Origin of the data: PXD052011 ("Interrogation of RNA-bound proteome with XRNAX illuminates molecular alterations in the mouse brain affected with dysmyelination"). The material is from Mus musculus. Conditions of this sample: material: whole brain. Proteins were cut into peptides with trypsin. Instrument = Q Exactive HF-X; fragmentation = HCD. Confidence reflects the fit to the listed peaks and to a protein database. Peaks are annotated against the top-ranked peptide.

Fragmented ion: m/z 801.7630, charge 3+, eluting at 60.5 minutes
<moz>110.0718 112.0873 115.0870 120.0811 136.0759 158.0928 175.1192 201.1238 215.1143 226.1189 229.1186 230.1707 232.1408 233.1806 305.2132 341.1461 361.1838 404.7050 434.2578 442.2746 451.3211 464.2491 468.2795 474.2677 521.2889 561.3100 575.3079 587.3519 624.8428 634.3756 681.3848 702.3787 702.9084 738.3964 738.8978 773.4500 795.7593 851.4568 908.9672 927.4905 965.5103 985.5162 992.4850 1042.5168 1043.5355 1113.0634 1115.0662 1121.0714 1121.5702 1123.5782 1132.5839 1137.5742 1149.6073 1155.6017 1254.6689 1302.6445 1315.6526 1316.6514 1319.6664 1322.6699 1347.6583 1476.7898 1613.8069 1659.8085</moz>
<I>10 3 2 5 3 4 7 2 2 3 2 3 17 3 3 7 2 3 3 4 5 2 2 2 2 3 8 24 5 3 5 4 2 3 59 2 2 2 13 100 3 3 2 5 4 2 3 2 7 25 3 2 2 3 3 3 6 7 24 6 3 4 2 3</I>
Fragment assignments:
m/z 175.1192: y(1)
m/z 232.1408: y(2)
m/z 361.1838: y(3)
m/z 474.2677: y(4)
m/z 587.3519: y(5)
m/z 702.3787: y(6)
m/z 927.4905: y(8)
m/z 464.2491: y(8)^2
m/z 1042.5168: y(9)
m/z 1155.6017: y(10)
m/z 1254.6689: y(11)
m/z 1613.8069: y(14)
m/z 985.5162: y(17)^2
m/z 434.2578: b(1)
m/z 521.2889: b(2)
m/z 634.3756: b(3)
m/z 1149.6073: b(7)
m/z 575.3079: b(7)^2
m/z 624.8428: b(8)^2
m/z 681.3848: b(9)^2
m/z 1476.7898: b(10)
m/z 738.8978: b(10)^2
m/z 851.4568: b(12)^2
m/z 908.9672: b(13)^2
m/z 965.5103: b(14)^2
m/z 158.0928: y(1)-NH3
m/z 215.1143: y(2)-NH3
m/z 773.4500: b(4)-NH3
m/z 1132.5839: b(7)-NH3
m/z 795.7593: parent-H2O^3
m/z 201.1238: int(SI)
m/z 226.1189: int(PQ)
m/z 229.1186: int(EV)
m/z 341.1461: int(DPQ)
m/z 112.0873: imm. R-NH3
m/z 305.2132: cleaved tag
Likeliest peptide: (tmtpro)-ESIRETEVIDPQDLLEGR, probability 0.99
Monoisotopic mass: 2402.2614 Da; Bond coverage: 14 of 17; Cleavage: one end was not made by the enzyme; Residues the ladder does not order: E5-E7, P11-Q12